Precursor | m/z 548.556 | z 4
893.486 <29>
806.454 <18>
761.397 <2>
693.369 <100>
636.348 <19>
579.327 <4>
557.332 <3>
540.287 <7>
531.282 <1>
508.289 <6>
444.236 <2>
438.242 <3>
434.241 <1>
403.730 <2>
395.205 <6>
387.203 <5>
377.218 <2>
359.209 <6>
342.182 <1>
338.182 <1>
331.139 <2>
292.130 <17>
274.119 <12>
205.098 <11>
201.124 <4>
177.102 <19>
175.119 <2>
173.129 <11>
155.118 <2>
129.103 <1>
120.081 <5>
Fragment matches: none
Possible sequences: not identified
Some peaks fit a peptide that may have been co-isolated: GFSIGGALGYR, 2+, precursor 549.29. Ions: y_1 175.119, b_2 205.098, b_3 292.130, y_2 338.182, y_3 395.205, y_4 508.289, y_5 579.327, y_6 636.348, y_7 693.369, y_8 806.454, y_9 893.486

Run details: Species listed for the study: Nitratidesulfovibrio vulgaris str. Hildenborough and Methanococcus maripaludis S2. Experimental condition: treatment: monoculture; material: whole cells; medium: CCMA medium, anaerobic, 37 °C; time: stationary phase. The digesting enzyme was trypsin. Instrument: Orbitrap Exploris 480, HCD.